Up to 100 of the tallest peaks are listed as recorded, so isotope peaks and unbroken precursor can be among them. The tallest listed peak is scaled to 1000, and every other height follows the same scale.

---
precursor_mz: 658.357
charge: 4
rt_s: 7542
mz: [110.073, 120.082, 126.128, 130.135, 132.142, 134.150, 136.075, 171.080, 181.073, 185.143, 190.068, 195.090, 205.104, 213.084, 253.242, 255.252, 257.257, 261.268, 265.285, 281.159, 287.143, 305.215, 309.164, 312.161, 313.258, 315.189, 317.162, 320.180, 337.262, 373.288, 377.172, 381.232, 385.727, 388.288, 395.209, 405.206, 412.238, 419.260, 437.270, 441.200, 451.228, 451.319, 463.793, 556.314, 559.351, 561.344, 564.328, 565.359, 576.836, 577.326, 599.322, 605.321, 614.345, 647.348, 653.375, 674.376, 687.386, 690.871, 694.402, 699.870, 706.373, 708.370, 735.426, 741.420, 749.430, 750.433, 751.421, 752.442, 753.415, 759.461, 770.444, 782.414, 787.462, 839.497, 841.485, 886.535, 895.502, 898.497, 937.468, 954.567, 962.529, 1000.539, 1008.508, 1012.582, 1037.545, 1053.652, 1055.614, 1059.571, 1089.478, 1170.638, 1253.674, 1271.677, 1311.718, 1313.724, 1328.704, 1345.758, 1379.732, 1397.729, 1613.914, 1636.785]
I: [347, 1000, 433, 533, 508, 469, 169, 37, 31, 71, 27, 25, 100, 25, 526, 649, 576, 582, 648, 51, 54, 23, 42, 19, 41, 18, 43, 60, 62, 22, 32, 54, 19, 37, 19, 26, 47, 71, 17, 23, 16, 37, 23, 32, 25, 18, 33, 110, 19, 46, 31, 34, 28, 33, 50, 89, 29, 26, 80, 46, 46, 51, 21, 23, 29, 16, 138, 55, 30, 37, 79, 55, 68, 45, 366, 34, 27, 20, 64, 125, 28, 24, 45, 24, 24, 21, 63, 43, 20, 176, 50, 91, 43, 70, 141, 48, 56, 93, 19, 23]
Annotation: 120.082 immonium F, 130.135 reporter ion, 132.142 reporter ion, 134.150 reporter ion, 126.128 reporter ion, 841.485 b5, 110.073 immonium H, 1170.638 b8, 1328.704 b10, 751.421 y4, 954.567 b6, 565.359 y2, 1397.729 b11-H2O, 1271.677 b9, 694.402 y3, 770.444 b4, 419.260 b1, 1055.614 b7, 320.180 b3-H2O^2, 752.442 b4-H2O, 708.370 b11^2, 1253.674 b9-H2O, 412.238 b5-H2O^2, 699.870 b11-NH3^2, 451.319 y1, 556.314 b2, 599.322 y8-H2O^2, 753.415 b4-NH3, 305.215 intact tag, 898.497 y5, 385.727 b4^2
Best match: (+304.21)-NHTLALTDTGSVFAFGENK(+304.21) (very high, 99%)
Formula: C105[13C]14H186N26[15N]4O36 | Calculated monoisotopic mass: 2629.3997 Da | Bond coverage: 15 of 18 | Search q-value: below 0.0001 | Organism: Cricetulus griseus | Measured neutral mass: 2629.399 Da | Order not fixed by the main ion series: T3-L4, V12-A14

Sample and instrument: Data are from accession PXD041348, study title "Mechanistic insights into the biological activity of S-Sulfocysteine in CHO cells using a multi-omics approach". The sample originates from Cricetulus griseus. The sample: run type: fraction series; strain: CHO-K1 GS; material: cells; extract: tryptic peptides, high pH reversed-phase fraction; fraction: fraction 3. Digestion was done with trypsin. Mass spectrometer: timsTOF Pro.